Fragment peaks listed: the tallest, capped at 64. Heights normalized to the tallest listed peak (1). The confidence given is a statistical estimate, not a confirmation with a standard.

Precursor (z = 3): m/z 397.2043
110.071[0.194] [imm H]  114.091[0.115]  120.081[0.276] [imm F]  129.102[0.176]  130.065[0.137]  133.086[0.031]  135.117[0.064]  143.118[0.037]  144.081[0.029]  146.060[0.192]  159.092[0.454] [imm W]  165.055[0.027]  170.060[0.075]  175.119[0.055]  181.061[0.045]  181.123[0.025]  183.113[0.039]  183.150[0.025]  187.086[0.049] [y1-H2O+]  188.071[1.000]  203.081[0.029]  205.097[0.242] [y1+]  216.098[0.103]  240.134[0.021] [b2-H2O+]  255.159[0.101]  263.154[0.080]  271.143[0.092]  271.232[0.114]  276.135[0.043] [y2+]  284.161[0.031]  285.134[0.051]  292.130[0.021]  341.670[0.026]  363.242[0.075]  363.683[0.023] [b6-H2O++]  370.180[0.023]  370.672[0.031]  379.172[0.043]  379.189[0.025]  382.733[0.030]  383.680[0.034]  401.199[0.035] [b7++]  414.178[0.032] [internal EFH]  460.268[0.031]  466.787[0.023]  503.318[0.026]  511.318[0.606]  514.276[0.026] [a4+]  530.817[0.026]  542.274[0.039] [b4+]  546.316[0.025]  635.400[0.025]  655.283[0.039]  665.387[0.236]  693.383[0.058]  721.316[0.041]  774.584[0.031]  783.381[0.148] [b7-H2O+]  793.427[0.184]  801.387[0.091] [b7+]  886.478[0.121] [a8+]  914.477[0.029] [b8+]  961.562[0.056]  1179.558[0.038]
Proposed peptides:
#1 KEFHTTGLAW - very likely
Calculated monoisotopic mass: 1188.5928 Da | Explained intensity: 29% | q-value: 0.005 | From protein: Adenylyl cyclase-associated protein 1 (CAP1, Q01518) | Location: 198-207 | Species: Homo sapiens | Order taken from the database: K1-H4, T5-G7

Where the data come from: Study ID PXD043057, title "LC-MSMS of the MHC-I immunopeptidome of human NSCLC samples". Origin (species): Homo sapiens. Sample conditions: material: lung tumor tissue; clinical group: non-small cell lung carcinoma; extract: MHC class I immunoprecipitation (W6/32), eluted peptides. The peptides were not produced by a protease digestion step. Spectra from orbitrap.